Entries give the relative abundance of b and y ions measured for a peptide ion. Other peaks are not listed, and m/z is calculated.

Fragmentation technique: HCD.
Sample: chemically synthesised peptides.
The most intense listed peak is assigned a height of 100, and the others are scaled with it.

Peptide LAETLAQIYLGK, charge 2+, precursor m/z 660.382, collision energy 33
• 147.113 12 y1
• 185.128 91 b2
• 204.134 44 y2
• 314.171 22 b3
• 317.218 41 y3
• 415.219 16 b4
• 480.282 69 y4
• 528.303 5 b5
• 593.366 34 y5
• 599.340 2 b6
• 721.424 25 y6
• 727.398 100 b7
• 792.461 91 y7
• 905.545 36 y8
• 1006.593 42 y9
• 1135.636 29 y10
• 1206.673 25 y11

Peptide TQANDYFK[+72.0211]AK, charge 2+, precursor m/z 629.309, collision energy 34
• 147.113 100 y1
• 218.150 14 y2
• 230.114 70 b2
• 301.151 8 b3
• 418.266 33 y3
• 565.334 18 y4
• 728.398 22 y5
• 843.425 25 y6
• 957.468 24 y7
• 1028.505 53 y8

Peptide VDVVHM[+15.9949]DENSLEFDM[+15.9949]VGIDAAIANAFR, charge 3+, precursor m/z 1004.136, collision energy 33
• 175.119 38 y1
• 578.305 22 y5
• 691.389 14 y6
• 762.426 14 y7
• 833.463 30 y8
• 948.490 70 y9
• 1061.574 17 y10
• 1118.595 100 y11
• 1217.664 18 y12

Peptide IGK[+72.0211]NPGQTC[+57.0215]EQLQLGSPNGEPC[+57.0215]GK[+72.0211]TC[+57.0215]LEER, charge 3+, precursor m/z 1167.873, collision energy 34
• 175.119 71 y1
• 304.162 100 y2
• 371.229 97 b3
• 433.204 42 y3
• 485.272 100 b4
• 546.288 34 y4
• 767.405 34 b7
• 868.452 23 b8
• 1368.107 17 y23(2+)
• 1621.694 32 y13

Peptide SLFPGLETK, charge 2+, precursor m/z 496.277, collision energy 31
• 147.113 37 y1
• 201.123 100 b2
• 248.160 20 y2
• 322.684 29 y6(2+)
• 348.192 6 b3
• 377.203 11 y3
• 396.219 12 y7(2+)
• 490.287 6 y4
• 547.309 23 y5
• 644.361 100 y6
• 791.430 51 y7

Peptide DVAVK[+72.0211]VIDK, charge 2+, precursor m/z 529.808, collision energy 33
• 147.113 31 y1
• 215.103 71 b2
• 262.140 22 y2
• 286.140 36 b3
• 337.708 6 y5(2+)
• 375.224 33 y3
• 385.208 3 b4
• 387.242 9 y6(2+)
• 399.242 4 b7(2+)
• 422.761 4 y7(2+)
• 474.292 30 y4
• 585.324 3 b5
• 674.408 85 y5
• 773.477 42 y6
• 844.514 100 y7

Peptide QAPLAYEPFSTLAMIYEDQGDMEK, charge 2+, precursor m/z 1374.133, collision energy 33
• 147.113 34 y1
• 297.156 27 b3
• 407.196 25 y3
• 410.240 31 b4
• 481.277 33 b5
• 579.244 34 y5
• 707.303 50 y6
• 773.383 22 b7
• 822.330 40 y7
• 951.372 22 y8
• 1114.436 100 y9
• 1227.520 38 y10
• 1358.560 32 y11
• 1429.597 31 y12

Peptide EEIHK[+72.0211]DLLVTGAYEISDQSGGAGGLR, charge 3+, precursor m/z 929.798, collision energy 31
• 175.119 67 y1
• 288.203 5 y2
• 345.224 12 y3
• 372.177 2 b3
• 402.246 16 y4
• 459.225 9 y10(2+)
• 473.283 3 y5
• 509.235 5 b4
• 530.305 69 y6
• 575.311 5 b9(2+)
• 587.326 27 y7
• 674.358 16 y8
• 689.864 9 b12(2+)
• 769.366 4 y16(2+)
• 802.417 58 y9
• 917.444 50 y10
• 937.463 58 b7
• 1004.476 100 y11
• 1050.547 47 b8
• 1117.560 64 y12
• 1149.615 23 b9
• 1246.602 25 y13
• 1250.663 10 b10
• 1378.721 6 b12
• 1409.666 13 y14
• 1537.724 7 y16
• 1670.827 5 b14

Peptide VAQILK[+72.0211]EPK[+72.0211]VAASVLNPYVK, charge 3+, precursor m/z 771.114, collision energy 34
• 147.113 52 y1
• 171.113 51 b2
• 246.181 9 y2
• 299.171 71 b3
• 412.255 23 b4
• 506.297 100 y4
• 525.340 23 b5
• 576.337 15 b9(2+)
• 620.340 28 y5
• 725.456 23 b6
• 733.424 44 y6
• 832.493 22 y7
• 854.498 45 b7
• 919.525 63 y8
• 990.562 44 y9
• 1061.599 73 y10
• 1151.667 14 b9
• 1160.667 21 y11